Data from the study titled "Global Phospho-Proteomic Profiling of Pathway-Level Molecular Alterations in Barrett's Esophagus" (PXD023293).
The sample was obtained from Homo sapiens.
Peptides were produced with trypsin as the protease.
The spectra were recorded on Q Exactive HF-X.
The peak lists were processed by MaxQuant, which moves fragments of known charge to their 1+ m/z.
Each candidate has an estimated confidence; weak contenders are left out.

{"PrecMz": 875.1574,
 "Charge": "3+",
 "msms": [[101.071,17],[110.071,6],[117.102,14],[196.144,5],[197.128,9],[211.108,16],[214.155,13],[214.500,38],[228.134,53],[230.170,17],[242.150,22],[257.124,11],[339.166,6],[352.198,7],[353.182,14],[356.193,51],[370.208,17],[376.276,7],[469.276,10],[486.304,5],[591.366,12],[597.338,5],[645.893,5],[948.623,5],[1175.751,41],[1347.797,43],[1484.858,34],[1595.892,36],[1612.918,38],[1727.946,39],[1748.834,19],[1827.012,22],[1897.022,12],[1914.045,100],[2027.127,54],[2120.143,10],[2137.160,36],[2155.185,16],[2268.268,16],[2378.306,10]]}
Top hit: VQQLQISVDQHGDNLK(tmt)NTK(tmt) [99%]
PTMs: a TMT 6/10/11-plex tag on K16 and a TMT 6/10/11-plex tag on K19; Formula: C107[13C]8H193N31[15N]2O36; Monoisotopic mass: 2622.4495 Da; Explained intensity: 86%; Backbone bonds with an ion: 15 of 18; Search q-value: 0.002; Protein: Keratin, type II cytoskeletal 4 (KRT4, P19013); Organism: Homo sapiens; Observed mass: 2622.450 Da
Assigned peaks: [(1914.045, "y13"), (2027.127, "y14"), (228.134, "b2"), (356.193, "b3"), (1347.797, "y8"), (1175.751, "y6"), (1727.946, "y11"), (1612.918, "y10"), (1595.892, "y10-NH3"), (2137.160, "y15-H2O"), (1484.858, "y9"), (1827.012, "y12"), (242.150, "int QL"), (101.071, "immonium Q"), (370.208, "int QQL"), (230.170, "tag ion"), (2268.268, "y16"), (2155.185, "y15"), (211.108, "b2-NH3"), (214.155, "int QL-CO"), (1897.022, "y13-NH3"), (591.366, "y3"), (257.124, "int QQ"), (469.276, "b4"), (2378.306, "y17-H2O"), (376.276, "y1"), (339.166, "b3-NH3"), (110.071, "immonium H"), (597.338, "b5"), (645.893, "y7++"), (948.623, "y4")]